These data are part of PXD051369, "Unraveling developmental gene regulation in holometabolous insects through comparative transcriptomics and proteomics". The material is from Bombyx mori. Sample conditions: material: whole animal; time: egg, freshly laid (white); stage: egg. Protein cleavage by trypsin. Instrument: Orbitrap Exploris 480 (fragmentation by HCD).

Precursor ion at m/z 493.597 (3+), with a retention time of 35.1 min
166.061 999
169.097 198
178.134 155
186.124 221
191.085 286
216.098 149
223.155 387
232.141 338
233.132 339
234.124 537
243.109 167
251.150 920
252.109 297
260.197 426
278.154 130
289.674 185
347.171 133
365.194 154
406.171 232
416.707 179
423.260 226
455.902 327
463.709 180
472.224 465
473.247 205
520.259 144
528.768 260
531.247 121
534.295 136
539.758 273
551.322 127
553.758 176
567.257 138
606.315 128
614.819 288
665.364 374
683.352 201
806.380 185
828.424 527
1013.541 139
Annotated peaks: 216.098 [int NT]; 223.155 [a2]; 243.109 [int NQ]; 251.150 [b2]; 252.109 [int HN]; 260.197 [y2]; 365.194 [b3]; 406.171 [int YNQ]; 423.260 [y3]; 455.902 [y10^3]; 520.259 [b8-17^2]; 528.768 [b8^2]; 534.295 [y4-17]; 551.322 [y4]; 606.315 [y9-17^2]; 614.819 [y9^2]; 665.364 [y5]; 683.352 [y10^2]; 828.424 [y6]; 1013.541 [y7]
Top hit: IHNTK[Carbamidomethyl]YNQYLK
Reliability: 0.90
Molecular formula: C67H103N19O19
Theoretical neutral mass: 1477.7678 Da
Bonds covered: 9 of 10
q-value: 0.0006
Order not shown by the fragments: L10-K11